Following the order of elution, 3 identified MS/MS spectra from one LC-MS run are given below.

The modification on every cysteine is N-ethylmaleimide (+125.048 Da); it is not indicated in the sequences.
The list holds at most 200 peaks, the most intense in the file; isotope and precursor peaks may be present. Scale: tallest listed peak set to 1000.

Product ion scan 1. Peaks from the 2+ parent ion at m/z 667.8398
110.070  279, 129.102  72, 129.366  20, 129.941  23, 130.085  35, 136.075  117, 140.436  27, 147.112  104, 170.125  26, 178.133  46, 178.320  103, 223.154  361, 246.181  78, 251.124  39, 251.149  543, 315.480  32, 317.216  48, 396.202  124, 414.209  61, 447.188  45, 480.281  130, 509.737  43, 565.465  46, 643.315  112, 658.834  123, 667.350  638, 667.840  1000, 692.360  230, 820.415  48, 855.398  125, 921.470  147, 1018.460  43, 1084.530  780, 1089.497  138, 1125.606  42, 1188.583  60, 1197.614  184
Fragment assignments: 667.840 -> precursor^2 | 1084.530 -> y9 | 251.149 -> b2 | 223.154 -> a2 | 110.070 -> immonium H | 692.360 -> y6 | 1197.614 -> y10 | 921.470 -> y8 | 1089.497 -> b9 | 480.281 -> y4 | 855.398 -> b7 | 396.202 -> b3-H2O | 658.834 -> precursor-H2O^2 | 136.075 -> immonium Y | 643.315 -> b5 | 147.112 -> y1 | 246.181 -> y2 | 129.102 -> y1-H2O | 414.209 -> b3 | 1188.583 -> b10 | 317.216 -> y3 | 820.415 -> y7 | 447.188 -> internal PDYA | 509.737 -> b8^2 | 1018.460 -> b8 | 130.085 -> y1-NH3
Top hit: HLYTQPDYAVK
Conf.: 99%
Other possibilities: none in contention
Modifications: none
Chemical formula: C62H91N15O18
Measured neutral mass: 1333.665 Da

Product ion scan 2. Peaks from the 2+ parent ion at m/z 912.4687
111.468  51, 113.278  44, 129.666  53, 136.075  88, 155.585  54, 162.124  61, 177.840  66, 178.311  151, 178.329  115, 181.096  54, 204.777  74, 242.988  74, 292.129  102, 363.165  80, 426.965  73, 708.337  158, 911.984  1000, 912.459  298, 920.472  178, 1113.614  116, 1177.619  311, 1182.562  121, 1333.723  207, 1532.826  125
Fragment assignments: 1177.619 -> y11 | 1333.723 -> y13 | 920.472 -> y8 | 708.337 -> y6 | 1532.826 -> y15 | 292.129 -> b2 | 136.075 -> immonium Y | 363.165 -> b3
Top hit: YQAQGVSAVLVGESLM(+15.99)R
Conf.: 90%
Other possibilities: none in contention
Modifications: oxidation on M16
Chemical formula: C78H130N22O26S
Measured neutral mass: 1822.923 Da

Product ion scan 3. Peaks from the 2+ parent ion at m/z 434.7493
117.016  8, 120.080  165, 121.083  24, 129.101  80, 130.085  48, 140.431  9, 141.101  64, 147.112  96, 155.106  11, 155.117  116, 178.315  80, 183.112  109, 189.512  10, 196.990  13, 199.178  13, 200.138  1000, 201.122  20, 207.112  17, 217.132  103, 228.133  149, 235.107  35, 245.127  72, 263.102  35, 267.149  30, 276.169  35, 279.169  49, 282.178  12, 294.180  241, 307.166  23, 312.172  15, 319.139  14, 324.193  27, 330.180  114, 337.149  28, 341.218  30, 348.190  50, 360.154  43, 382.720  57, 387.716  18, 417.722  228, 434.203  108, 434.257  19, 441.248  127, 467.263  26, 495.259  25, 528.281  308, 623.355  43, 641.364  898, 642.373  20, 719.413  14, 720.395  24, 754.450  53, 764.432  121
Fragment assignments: 200.138 -> a2 | 641.364 -> y5 | 528.281 -> y4 | 294.180 -> y2 | 120.080 -> immonium F | 228.133 -> b2 | 441.248 -> y3 | 330.180 -> internal LSF-H2O | 183.112 -> internal LS-H2O | 147.112 -> y1 | 129.101 -> y1-H2O | 754.450 -> y6 | 348.190 -> internal LSF | 130.085 -> y1-NH3 | 623.355 -> y5-H2O | 235.107 -> internal SF | 276.169 -> y2-H2O | 341.218 -> b3 | 324.193 -> b3-NH3 | 495.259 -> internal LSFF | 121.083 -> immonium F iso1 | 201.122 -> internal LS | 642.373 -> y5 iso1 | 207.112 -> internal SF-CO
Top hit: NILSFFK
Conf.: 99%
Other possibilities: none in contention
Modifications: none
Chemical formula: C43H65N9O10
Measured neutral mass: 867.484 Da

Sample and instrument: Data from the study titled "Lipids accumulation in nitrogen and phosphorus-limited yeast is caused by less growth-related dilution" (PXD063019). Species in the dataset: Yarrowia lipolytica and Rhodotorula toruloides. The sample: strain: IFO0880; material: cells; method: label-free data-dependent acquisition, Orbitrap Fusion Lumos. Protease for the digest: trypsin. Peptide fragmentation: HCD.